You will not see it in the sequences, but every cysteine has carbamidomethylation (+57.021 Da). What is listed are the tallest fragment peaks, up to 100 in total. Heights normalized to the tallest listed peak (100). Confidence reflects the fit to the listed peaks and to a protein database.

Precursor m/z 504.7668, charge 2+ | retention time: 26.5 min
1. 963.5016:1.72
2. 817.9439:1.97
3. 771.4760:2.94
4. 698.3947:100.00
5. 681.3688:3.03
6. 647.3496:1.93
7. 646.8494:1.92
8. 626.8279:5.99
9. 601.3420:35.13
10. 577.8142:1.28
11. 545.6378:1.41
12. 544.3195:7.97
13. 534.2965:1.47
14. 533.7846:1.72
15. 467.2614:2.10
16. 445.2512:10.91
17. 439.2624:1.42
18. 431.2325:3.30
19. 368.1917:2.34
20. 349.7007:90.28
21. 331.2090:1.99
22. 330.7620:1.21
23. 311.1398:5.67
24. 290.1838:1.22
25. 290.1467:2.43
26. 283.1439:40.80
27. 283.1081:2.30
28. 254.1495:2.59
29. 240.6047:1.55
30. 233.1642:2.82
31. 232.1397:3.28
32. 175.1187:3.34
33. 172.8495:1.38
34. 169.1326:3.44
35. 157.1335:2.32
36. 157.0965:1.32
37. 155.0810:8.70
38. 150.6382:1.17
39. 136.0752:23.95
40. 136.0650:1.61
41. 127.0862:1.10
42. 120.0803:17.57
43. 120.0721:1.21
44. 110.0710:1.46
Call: FYPGVNVGR
P(correct): 0.99
Mods: none | Theoretical neutral mass: 1007.5189 Da | Precursor mass error: +0.2 ppm | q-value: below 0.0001 | Taxon: Ferrimicrobium acidiphilum | Measured neutral mass: 1007.519 Da | Order not shown by the fragments: none
Labelled peaks: y1 = 175.1187, y2 = 232.1397, y3 = 331.2090, y4 = 445.2512, y5 = 544.3195, y6 = 601.3420, y7 = 698.3947, y7 2+ = 349.7007, y8 2+ = 431.2325, b2 = 311.1398, y7-NH3 = 681.3688, a2 = 283.1439, int. PG-CO = 127.0862, int. PG = 155.0810, int. GV = 157.0965, int. PGV = 254.1495, int. PGVN = 368.1917, int. PGVNV = 467.2614, immonium F = 120.0803, immonium Y = 136.0752

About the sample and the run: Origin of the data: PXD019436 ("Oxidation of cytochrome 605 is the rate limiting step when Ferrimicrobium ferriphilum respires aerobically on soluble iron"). This sample is of Ferrimicrobium acidiphilum DSM 19497 origin. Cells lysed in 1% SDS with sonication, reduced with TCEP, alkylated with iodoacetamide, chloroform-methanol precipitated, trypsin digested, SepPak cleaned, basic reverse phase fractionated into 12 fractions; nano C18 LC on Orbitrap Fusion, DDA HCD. Sample conditions: strain: DSM 19497; material: cells. Proteolytic enzyme: trypsin. The spectra come from Orbitrap Fusion, and fragmentation was by HCD.